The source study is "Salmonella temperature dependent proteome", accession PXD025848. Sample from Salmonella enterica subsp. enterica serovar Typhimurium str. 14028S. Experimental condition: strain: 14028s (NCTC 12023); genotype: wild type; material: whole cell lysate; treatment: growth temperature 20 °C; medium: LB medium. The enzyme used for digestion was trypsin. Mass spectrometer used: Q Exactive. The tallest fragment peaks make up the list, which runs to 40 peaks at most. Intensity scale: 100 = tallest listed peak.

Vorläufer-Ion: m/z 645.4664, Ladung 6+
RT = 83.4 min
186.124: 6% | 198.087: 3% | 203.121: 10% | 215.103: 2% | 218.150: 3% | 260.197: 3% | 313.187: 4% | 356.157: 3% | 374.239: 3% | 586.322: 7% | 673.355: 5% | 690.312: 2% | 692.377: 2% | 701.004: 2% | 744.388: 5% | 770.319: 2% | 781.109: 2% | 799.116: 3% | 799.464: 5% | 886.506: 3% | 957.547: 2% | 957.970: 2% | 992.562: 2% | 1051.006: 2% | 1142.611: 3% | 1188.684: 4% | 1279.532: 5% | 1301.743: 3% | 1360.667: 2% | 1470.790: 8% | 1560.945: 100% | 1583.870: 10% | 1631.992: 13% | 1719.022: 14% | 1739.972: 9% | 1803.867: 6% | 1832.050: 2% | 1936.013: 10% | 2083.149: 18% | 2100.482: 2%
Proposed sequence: MVDALQFHEEHGDVC[Carbamidomethyl]PAQWEKGKEGMNASPDGVAK [60%]
Observed mass: 3866.755 Da
Interpreted peaks:
mz,ion
218.150,y2
374.239,y4
586.322,y6
673.355,y7
744.388,y8
1360.667,y14
1803.867,y17
957.970,y18-NH3²⁺
203.121,a2
Apparently also in the isolation window: GKPSKPFVGVLSAGINAASPNKELAK [z=4] - b2 186.124, y7 799.464, y8 886.506, y11 1142.611, y15 1470.790, y16 1583.870, y18 1739.972, y21 2083.149